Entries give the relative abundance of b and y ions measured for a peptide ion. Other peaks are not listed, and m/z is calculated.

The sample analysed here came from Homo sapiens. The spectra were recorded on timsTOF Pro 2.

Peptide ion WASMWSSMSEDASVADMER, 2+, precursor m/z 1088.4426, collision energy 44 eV
- 258.124 876 b2
- 345.156 676 b3
- 435.202 492 y3
- 476.196 384 b4
- 550.229 676 y4
- 621.266 953 y5
- 662.276 999 b5
- 720.334 676 y6
- 749.308 369 b6
- 807.367 446 y7
- 836.340 353 b7
- 878.404 569 y8
- 967.380 492 b8
- 993.431 200 y9
- 1209.505 169 y11
- 1340.546 476 y12

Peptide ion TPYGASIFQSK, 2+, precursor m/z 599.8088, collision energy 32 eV
- 199.108 343 b2
- 234.145 320 y2
- 362.171 427 b3
- 362.203 420 y3
- 419.193 76 b4
- 490.230 236 b5
- 509.272 999 y4
- 577.262 191 b6
- 622.356 420 y5
- 690.346 465 b7
- 709.388 313 y6
- 780.425 496 y7
- 837.414 198 b8
- 837.446 579 y8
- 1000.510 374 y9
- 1097.563 76 y10

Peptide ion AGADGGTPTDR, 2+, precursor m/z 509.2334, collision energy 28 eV
- 315.130 999 b4
- 391.194 377 y3
- 488.246 923 y4
- 589.294 509 y5
- 646.315 207 y6
- 703.337 999 y7
- 818.364 754 y8
- 889.401 189 y9
- 946.422 189 y10